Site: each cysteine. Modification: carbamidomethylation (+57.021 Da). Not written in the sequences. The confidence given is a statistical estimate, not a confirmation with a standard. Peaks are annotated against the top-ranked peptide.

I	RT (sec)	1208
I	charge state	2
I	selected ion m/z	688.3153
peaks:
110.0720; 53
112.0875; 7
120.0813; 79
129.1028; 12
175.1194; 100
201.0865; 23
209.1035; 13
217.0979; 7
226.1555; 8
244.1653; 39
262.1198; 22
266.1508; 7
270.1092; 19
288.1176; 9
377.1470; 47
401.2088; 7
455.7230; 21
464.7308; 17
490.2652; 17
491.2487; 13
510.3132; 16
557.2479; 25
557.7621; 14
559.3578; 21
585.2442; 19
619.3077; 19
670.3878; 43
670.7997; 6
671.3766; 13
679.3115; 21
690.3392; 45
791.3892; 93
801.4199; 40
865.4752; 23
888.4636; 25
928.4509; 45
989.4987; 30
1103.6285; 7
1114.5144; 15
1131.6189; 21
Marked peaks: 110.0720: imm. H | 112.0875: imm. R-NH3 | 120.0813: imm. F | 175.1194: y1 | 201.0865: int(AE) | 209.1035: int(AH) | 262.1198: b2 | 270.1092: int(AES-H2O) | 288.1176: int(AES) | 377.1470: b3 | 455.7230: y8-H2O 2+ | 464.7308: y8 2+ | 490.2652: y4 | 557.2479: a5 | 557.7621: y10 2+ | 585.2442: b5 | 619.3077: y5 | 679.3115: parent-H2O 2+ | 690.3392: y6 | 791.3892: y7 | 928.4509: y8 | 1114.5144: y10
Candidate: FNDAHTAESLDR (confidence 0.99)
Formula: C57H86N18O22
Monoisotopic mass: 1374.6164 Da
Cleavages seen: 8 of 11
Source protein: Succinyl-diaminopimelate desuccinylase (dapE, A1B5Y2)
Taxon: Paracoccus denitrificans
Precursor neutral mass: 1374.616 Da
Order taken from the database: F1-N2, S9-D11

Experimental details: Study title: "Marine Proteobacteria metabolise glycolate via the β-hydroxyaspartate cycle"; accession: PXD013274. The biological material was derived from Paracoccus denitrificans PD1222. Recorded for this sample: strain: PD1222; material: cells; time: mid-exponential phase; extract: SDS lysate, tryptic peptides (SP3). The digesting enzyme was trypsin. Tandem mass spectra were obtained on Q Exactive.